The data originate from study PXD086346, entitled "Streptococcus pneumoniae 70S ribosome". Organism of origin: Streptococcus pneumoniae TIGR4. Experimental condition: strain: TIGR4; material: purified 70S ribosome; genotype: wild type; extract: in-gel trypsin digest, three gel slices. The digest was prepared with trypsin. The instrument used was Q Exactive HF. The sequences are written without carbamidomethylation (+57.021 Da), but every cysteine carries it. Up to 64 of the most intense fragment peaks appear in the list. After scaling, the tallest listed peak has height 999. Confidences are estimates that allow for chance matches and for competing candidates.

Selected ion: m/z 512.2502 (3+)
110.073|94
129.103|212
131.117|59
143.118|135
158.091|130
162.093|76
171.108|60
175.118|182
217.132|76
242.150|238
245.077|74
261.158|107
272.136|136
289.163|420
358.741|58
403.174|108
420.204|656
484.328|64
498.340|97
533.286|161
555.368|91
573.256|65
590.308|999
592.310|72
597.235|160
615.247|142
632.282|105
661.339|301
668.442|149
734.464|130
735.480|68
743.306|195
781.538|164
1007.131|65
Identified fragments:
y1-NH3: 158.091
y1: 175.118
internal QL: 242.150
b2: 245.077
y3-NH3: 272.136
y3: 289.163
y4-NH3: 403.174
y4: 420.204
y5: 533.286
y6: 590.308
b5-H2O: 615.247
y7: 661.339
b6-H2O: 743.306
Candidate: EDMKEQLAGLMGGR - almost certain
Modified residues: none; Chemical formula: C62H107N19O22S2; Error: +0.5 ppm; Cleavages seen: 7 of 13; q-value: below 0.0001; From protein: ATP-dependent zinc metalloprotease FtsH (ftsH, O69076); Protein positions: 495-508; Taxon: Streptococcus pneumoniae; Measured neutral mass: 1533.729 Da; Residues the ladder does not order: E1-D2, M3-L7